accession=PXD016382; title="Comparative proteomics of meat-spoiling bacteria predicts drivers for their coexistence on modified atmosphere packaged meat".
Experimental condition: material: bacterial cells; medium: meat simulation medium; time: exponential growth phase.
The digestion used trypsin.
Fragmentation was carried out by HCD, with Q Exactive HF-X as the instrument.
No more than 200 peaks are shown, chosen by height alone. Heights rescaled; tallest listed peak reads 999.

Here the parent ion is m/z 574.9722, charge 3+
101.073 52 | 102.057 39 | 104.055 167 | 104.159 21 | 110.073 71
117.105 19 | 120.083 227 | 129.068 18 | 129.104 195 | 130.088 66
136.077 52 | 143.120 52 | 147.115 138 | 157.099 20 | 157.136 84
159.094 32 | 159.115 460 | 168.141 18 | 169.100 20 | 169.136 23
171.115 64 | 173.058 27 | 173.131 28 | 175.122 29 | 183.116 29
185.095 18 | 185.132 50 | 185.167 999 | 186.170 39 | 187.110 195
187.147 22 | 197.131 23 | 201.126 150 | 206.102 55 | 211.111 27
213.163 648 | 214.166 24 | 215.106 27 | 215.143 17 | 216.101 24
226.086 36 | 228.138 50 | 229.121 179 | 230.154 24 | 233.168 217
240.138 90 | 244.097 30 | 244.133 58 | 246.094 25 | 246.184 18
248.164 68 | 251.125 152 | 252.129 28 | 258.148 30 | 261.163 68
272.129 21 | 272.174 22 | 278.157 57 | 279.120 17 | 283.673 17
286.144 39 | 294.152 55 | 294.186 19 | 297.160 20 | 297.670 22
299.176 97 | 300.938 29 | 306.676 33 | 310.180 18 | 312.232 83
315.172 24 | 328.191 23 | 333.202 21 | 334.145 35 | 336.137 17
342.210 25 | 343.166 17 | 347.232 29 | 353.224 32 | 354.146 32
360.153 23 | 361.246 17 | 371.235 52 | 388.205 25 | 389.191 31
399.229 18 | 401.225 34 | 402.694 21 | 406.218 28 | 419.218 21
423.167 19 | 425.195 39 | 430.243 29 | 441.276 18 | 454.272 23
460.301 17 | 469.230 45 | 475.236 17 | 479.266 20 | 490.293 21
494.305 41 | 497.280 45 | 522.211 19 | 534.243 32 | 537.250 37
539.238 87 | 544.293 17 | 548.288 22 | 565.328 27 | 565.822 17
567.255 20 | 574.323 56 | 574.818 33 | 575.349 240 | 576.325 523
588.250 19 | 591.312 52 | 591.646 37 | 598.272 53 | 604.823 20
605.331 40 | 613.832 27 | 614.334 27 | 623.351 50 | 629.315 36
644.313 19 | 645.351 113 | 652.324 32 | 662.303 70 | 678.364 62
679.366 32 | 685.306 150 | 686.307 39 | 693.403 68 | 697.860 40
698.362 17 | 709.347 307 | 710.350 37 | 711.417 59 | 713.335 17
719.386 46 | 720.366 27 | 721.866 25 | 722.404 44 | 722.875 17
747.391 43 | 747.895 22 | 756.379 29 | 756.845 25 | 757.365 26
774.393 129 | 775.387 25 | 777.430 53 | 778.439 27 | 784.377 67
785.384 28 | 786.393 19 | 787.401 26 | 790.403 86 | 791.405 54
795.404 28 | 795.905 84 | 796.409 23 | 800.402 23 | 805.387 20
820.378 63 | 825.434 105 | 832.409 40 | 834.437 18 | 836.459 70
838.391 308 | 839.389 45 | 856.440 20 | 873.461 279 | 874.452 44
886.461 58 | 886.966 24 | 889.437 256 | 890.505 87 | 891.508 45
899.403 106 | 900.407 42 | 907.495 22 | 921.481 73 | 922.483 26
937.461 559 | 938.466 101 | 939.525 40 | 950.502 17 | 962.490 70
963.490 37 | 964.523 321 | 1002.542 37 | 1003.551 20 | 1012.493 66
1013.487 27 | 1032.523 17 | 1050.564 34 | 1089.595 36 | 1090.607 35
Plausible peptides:
* EKLGSPVLDVSC[Carbamidomethyl]QYK (90%)
PTMs: carbamidomethylation on C12
Chemical formula: C75H123N19O25S
Matched intensity: 12%
Bond coverage: 10 of 14
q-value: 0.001
Protein match: Acyl-CoA thioester hydrolase (CKN69_08600, A0A5F0ME77)
Precursor neutral mass: 1721.895 Da
Fragment matches:
  129.104 y1-H2O
  685.306 y5
  147.115 y1
  899.403 y7
  240.138 b2-H2O
  693.403 b7-H2O
  784.377 y6
  130.088 y1-NH3
  1012.493 y8
  711.417 b7
  598.272 y4
  136.077 imm(Y)
  371.235 b3
  101.073 imm(Q)
  497.280 b5-H2O
  900.407 y7+i
  939.525 b9
  102.057 a1
  686.307 y5+i
  306.676 b6²⁺
  353.224 b3-H2O
  258.148 b2
  785.384 y6+i
  211.111 y3-NH3²⁺
  230.154 a2
  297.670 b6-H2O²⁺
  786.393 y6+2i
  310.180 y2
Likely co-fragmented peptide: VIVEGINMM[Oxidation]K (2+), giving b2 213.163, y2 294.152, b3 312.232, y3 425.195, b4 441.276, y4 539.238, y5 652.324, y6 709.347, y7 838.391, y8 937.461